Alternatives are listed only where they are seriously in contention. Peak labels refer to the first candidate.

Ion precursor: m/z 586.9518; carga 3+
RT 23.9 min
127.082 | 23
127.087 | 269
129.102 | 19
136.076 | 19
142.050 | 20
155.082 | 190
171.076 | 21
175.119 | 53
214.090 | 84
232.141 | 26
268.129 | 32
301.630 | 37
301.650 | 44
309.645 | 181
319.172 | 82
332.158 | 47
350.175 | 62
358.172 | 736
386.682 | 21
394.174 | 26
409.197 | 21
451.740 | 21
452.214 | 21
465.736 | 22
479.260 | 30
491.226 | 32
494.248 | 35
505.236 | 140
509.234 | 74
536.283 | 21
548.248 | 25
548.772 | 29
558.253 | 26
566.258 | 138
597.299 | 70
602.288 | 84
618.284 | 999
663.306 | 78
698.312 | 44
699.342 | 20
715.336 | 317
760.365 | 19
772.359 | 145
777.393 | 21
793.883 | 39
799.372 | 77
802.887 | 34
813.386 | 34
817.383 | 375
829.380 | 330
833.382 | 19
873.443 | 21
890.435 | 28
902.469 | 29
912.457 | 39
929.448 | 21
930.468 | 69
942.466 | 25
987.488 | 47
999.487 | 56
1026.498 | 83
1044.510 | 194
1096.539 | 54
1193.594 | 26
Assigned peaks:
* 175.12 = y1 +R
* 232.14 = y2 +G
* 319.17 = y3 +S
* 505.24 = y5 +GE
* 618.28 = y6 +P[Oxidation]
* 309.65 = y6^2
* 715.34 = y7 +P
* 358.17 = y7^2
* 772.36 = y8 +G
* 386.68 = y8^2
* 829.38 = y9 +G
* 942.47 = y10 +L
* 999.49 = y11 +G
* 1096.54 = y12 +P
* 548.77 = y12^2
* 1193.59 = y13 +P
* 597.30 = y13^2
* 802.89 = y18^2
* 155.08 = b2 +GP
* 268.13 = b3 +P[Oxidation]
* 509.23 = b6 +GPS
* 566.26 = b7 +G
* 663.31 = b8 +P
* 760.37 = b9 +P
* 817.38 = b10 +G
* 930.47 = b11 +L
* 987.49 = b12 +G
* 1044.51 = b13 +G
* 698.31 = y7-NH3
* 793.88 = y18-H2O^2
* 491.23 = b6-H2O
* 548.25 = b7-H2O
* 799.37 = b10-H2O
* 912.46 = b11-H2O
* 1026.50 = b13-H2O
* 127.09 = a2
* 902.47 = a11
* 171.08 = internal P[Oxidation]G
* 452.21 = internal PP[Oxidation]GPS
* 479.26 = internal PPGLGG
ID: GPP[Oxidation]GPSGPPGLGGPP[Oxidation]GESGR (0.70)
Measured neutral mass: 1757.834 Da

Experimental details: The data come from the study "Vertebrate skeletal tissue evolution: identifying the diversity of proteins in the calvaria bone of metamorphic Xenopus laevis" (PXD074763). The sample material stems from Xenopus laevis. The sample: material: calvaria bone (frontoparietal); time: stage NF60 (metamorphic tadpole). Enzyme: trypsin. The spectra come from Q Exactive HF-X, and fragmentation was by HCD.